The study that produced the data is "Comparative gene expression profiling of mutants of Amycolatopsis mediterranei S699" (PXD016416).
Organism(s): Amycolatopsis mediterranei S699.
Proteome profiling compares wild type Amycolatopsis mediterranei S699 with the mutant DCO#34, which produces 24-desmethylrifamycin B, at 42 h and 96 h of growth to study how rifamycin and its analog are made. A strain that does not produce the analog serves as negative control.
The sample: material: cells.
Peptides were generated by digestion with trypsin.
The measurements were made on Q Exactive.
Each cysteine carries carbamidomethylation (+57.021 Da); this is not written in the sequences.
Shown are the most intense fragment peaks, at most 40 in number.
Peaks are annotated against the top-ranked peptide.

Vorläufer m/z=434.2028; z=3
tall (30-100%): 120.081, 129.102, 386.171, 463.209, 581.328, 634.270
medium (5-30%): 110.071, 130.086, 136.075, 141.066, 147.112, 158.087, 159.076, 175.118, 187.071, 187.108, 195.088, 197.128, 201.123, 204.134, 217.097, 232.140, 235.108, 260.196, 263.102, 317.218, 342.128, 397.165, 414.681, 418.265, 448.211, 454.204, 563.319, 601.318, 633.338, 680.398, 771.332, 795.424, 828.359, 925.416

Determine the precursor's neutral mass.
1299.587 Da, i.e. (m/z − 1.00728) × 3.

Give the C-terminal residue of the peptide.
The residue is arginine (R).

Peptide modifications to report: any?
No, none.

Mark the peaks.
175.118: y1 +R, 232.140: y2 +G, 448.211: y4 +SE, 634.270: y6 +GE, 771.332: y7 +H, 386.171: y7^2, 828.359: y8 +G, 414.681: y8^2, 925.416: y9 +P, 463.209: y9^2, 263.102: b2 +FD, 454.204: y9-H2O^2, 235.108: a2, 159.076: int. GE-CO, 187.071: int. GE, 195.088: int. GH, 110.071: H immonium, 120.081: F immonium

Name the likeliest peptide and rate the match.
* FDLPGHGESEGR 99%

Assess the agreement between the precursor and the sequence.
Error +1.7 ppm vs. calculated m/z 434.2021.